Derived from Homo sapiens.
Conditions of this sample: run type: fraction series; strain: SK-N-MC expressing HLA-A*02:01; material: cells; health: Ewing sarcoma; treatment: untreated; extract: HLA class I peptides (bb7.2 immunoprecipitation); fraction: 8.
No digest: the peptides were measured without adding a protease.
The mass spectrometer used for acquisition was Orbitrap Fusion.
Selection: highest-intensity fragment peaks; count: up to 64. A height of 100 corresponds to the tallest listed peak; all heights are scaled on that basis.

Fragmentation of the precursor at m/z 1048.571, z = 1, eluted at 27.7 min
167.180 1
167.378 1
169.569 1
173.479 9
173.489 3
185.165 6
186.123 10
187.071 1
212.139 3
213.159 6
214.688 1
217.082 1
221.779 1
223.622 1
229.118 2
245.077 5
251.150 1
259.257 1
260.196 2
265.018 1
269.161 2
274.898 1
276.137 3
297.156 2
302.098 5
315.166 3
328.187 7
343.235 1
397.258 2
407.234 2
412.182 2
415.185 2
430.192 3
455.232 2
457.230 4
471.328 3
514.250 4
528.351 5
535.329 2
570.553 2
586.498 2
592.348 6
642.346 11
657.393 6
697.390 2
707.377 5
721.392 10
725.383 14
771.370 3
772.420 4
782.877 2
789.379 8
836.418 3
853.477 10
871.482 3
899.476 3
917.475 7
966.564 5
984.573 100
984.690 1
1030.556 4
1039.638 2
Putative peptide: VLDEGKM(+15.99)KL [99%]
Modified residues: oxidation on M7
Formula: C45H81N11O15S
Calculated mass: 1047.5634 Da
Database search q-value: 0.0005
Protein's organism: Homo sapiens
Observed mass: 1047.564 Da
Order not fixed by the main ion series: V1-L2
Peak annotations: 185.165 = a2, 213.159 = b2, 260.196 = y2, 297.156 = int(EGK-18), 302.098 = int(DEG), 315.166 = int(EGK), 328.187 = b3, 343.235 = y3-64, 407.234 = y3, 415.185 = int(LDEG), 430.192 = int(DEGK), 457.230 = b4, 471.328 = y4-64, 514.250 = b5, 528.351 = y5-64, 535.329 = y4, 592.348 = y5, 642.346 = b6, 657.393 = y6-64, 721.392 = y6, 725.383 = b7-64, 771.370 = b7-18, 772.420 = y7-64, 789.379 = b7, 836.418 = y7, 853.477 = b8-64, 917.475 = b8, 984.573 = p-64, 1030.556 = p-18